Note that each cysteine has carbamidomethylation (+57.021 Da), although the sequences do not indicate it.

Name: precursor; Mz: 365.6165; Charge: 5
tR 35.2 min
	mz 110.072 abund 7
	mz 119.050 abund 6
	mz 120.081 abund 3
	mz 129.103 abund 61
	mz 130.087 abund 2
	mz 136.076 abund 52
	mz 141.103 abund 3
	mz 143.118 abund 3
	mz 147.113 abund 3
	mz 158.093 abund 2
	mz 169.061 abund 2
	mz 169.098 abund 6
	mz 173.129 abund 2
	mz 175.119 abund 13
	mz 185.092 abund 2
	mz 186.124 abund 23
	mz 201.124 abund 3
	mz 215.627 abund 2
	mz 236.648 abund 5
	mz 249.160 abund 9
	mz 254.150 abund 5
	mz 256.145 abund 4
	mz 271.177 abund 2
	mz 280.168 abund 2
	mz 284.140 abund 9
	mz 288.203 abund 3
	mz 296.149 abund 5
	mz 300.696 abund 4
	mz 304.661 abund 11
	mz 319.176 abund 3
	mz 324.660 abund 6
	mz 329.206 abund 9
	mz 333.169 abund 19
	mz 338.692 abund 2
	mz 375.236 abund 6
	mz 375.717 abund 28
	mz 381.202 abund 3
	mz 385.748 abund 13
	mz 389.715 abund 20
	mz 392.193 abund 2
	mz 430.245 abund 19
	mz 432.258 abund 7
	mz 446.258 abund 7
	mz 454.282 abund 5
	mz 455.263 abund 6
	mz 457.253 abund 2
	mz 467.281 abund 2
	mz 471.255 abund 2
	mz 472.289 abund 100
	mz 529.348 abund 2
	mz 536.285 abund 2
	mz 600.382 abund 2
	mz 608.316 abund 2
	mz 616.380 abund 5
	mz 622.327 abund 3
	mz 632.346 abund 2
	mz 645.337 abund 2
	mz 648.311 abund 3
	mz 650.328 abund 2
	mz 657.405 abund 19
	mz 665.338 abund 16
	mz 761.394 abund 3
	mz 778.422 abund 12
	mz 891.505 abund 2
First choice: KNVEHGIIYIGKPSLR (99%)
Modifications: none
Molecular formula: C83H138N24O22
Monoisotopic mass: 1823.0418 Da
Error: +2.4 ppm
Intensity explained: 66%
Source protein: Calcium uptake protein 2, mitochondrial (MICU2, Q8IYU8)
Species: Homo sapiens
Measured neutral mass: 1823.046 Da
Annotated peaks: y4+ (472.289), Imm-Y (136.076), internal GK (186.124), b7++ (389.715), y6+ (657.405), b6++ (333.169), b6+ (665.338), y7++ (385.748), y1+ (175.119), b7+ (778.422), b5++ (304.661), y6++ (329.206), Imm-H (110.072), b8++ (446.258), b6-NH3++ (324.660), y3+ (375.236), y4-NH3+ (455.263), b5-NH3++ (296.149), y4++ (236.648), y4-H2O+ (454.282), y5++ (300.696), b6-NH3+ (648.311), b7-NH3++ (381.202), internal SL (201.124), b7-NH3+ (761.394), y2+ (288.203), internal SL-CO (173.129), b4+ (471.255), y5+ (600.382), b5+ (608.316), b8+ (891.505), y8++ (467.281), internal PS (185.092), y2-NH3+ (271.177), y1-NH3+ (158.093)

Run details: This one is from Homo sapiens. Fragmented by HCD.